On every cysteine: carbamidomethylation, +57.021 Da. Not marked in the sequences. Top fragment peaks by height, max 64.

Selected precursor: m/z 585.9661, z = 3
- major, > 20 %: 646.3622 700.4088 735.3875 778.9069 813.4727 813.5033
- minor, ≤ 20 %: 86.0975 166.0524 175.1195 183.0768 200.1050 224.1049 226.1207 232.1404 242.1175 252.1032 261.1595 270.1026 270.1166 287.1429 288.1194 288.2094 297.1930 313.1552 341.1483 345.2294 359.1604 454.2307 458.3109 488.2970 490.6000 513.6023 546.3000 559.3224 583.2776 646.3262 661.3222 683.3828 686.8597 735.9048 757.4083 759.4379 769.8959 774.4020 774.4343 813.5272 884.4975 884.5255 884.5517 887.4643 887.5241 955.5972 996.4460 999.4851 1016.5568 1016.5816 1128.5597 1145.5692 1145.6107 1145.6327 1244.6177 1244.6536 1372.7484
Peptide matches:
* AQSPGAVEEILDRENK - very high
Mods: none; Calculated monoisotopic mass: 1754.8799 Da; Precursor error: -1.9 ppm; Explained intensity: 35%; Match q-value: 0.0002; Observed mass: 1754.876 Da; Order not fixed by the main ion series: A1-Q2, G5-A6, E9-I10, R13-E14, N15-K16
Fragment assignments:
mz,ion
86.0975,imm. L/I
183.0768,b2-NH3
200.1050,b2
226.1207,int. PGA
261.1595,y2
454.2307,int. PGAVE
546.3000,y4
583.2776,int. PGAVEE
661.3222,y5
686.8597,y12²⁺
735.3875,y13²⁺
769.8959,y14-H2O²⁺
774.4020,y6
778.9069,y14²⁺
1016.5568,y8
1128.5597,y9-NH3
1145.5692,y9
1244.6536,y10

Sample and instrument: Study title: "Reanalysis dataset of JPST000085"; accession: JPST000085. The sample derives from Homo sapiens. The protease here was trypsin. Acquisition instrument: TripleTOF 5600.